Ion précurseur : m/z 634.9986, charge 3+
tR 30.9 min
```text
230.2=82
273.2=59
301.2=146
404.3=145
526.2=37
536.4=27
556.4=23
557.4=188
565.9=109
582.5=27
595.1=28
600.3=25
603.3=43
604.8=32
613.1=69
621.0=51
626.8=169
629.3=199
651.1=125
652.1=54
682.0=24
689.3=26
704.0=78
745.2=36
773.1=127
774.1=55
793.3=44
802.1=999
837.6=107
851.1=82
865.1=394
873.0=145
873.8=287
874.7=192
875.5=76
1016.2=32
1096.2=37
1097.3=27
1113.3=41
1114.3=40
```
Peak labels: 301.2 b1, 404.3 y7²⁺, 526.2 b3, 565.9 y10²⁺, 595.1 b4-H2O, 613.1 b4, 626.8 b9²⁺, 651.1 y6, 652.1 y6 isotope, 689.3 y12²⁺, 704.0 b11²⁺, 773.1 b5, 774.1 b5 isotope, 802.1 y14²⁺, 865.1 b14²⁺, 1096.2 b8, 1097.3 b8 isotope
Top candidate: (+229.16)-APQSC(+57.02)PPERPGPPQR
ID confidence: high, 99%
PTMs: a TMT 6/10/11-plex tag on the N-terminus and carbamidomethylation on C5
Molecular formula: C78[13C]4H132N25[15N]O24S
Monoisotopic mass: 1901.9733 Da
Backbone bonds with an ion: 8 of 14
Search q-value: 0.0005
Neutral mass: 1901.974 Da
Residues whose order the peaks leave open: P2-Q3, P6-E8, P10-G11, P12-Q14

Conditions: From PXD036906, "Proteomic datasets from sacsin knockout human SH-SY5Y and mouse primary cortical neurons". organism=Mus musculus. Proteins were proteolysed with trypsin. Fragmentation by CID. MS2 resolution: low (0.5 m/z tolerance).